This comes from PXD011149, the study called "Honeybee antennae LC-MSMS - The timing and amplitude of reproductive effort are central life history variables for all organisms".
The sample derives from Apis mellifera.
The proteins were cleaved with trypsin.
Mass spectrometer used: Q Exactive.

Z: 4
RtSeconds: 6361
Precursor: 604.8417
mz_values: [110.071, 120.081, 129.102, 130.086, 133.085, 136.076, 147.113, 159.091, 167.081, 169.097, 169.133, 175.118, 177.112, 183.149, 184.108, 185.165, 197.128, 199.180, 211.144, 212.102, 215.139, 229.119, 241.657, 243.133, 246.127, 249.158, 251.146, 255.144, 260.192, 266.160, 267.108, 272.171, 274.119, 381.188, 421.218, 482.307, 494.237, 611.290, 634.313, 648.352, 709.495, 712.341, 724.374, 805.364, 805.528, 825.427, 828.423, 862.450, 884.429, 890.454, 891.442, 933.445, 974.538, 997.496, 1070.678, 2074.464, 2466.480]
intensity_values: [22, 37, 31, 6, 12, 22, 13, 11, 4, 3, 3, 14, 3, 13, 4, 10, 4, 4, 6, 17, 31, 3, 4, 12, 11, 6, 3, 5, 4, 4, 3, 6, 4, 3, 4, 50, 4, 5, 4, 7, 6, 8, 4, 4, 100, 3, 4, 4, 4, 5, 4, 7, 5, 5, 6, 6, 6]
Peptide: IEPNYGTLLMVDHKPLIPLPR (confidence 90%)
Calculated mass: 2415.3348 Da; Intensity explained: 54%; Bonds covered: 6 of 20; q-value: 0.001; From protein: Uncharacterized protein LOC725171 (725171, A0A7M7LRI7); Position in protein: 72-92; Stretches of unproven order: I1-E2, P3-D12, H13-K14, P15-I17, P18-L19
Peak annotations:
| m/z | ion |
|---|---|
| 110.071 | imm H |
| 136.076 | imm Y |
| 175.118 | y1 |
| 183.149 | int PL-28 |
| 184.108 | int PN-28 |
| 211.144 | int PL |
| 212.102 | int PN |
| 215.139 | a2 |
| 241.657 | y4^2 |
| 243.133 | b2 |
| 255.144 | y2-17 |
| 266.160 | int HK |
| 272.171 | y2 |
| 381.188 | int DHK |
| 482.307 | y4 |
| 805.528 | y7 |
| 1070.678 | y9 |